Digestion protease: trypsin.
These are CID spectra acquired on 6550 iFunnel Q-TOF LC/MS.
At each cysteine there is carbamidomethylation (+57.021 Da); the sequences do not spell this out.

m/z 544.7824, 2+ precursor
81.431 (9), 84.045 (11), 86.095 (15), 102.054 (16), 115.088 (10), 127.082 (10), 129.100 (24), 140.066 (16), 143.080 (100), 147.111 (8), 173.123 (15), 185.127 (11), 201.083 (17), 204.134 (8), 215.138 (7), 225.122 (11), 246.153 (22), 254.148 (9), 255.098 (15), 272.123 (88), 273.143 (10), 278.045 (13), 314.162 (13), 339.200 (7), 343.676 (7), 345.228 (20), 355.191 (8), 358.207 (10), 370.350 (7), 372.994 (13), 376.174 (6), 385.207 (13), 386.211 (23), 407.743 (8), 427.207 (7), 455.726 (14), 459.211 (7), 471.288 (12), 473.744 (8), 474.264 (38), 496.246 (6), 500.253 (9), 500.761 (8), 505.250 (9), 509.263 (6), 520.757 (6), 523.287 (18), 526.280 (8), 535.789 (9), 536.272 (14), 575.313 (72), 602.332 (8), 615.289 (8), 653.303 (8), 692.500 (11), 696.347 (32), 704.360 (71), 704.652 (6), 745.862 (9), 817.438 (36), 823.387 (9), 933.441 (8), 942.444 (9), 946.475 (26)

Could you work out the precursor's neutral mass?
That works out to 1087.550 Da: (m/z − 1.00728) × 2.

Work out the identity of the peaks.
y2 246.153; y3 345.228; y4 474.264; y5 575.313; y6 704.360; y7 817.438; y8 946.475; y8²⁺ 473.744; y9²⁺ 509.263; b2 143.080; b3 272.123; b4 385.207; b6 615.289; y6-H2O²⁺ 343.676; y9-H2O²⁺ 500.253; b5-H2O 496.246; a2 115.088; prec-NH3²⁺ 536.272; int. ETEV 459.211; imm. E-H2O 84.045; imm. L/I 86.095; imm. E 102.054

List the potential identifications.
AAELETEVAR [99%]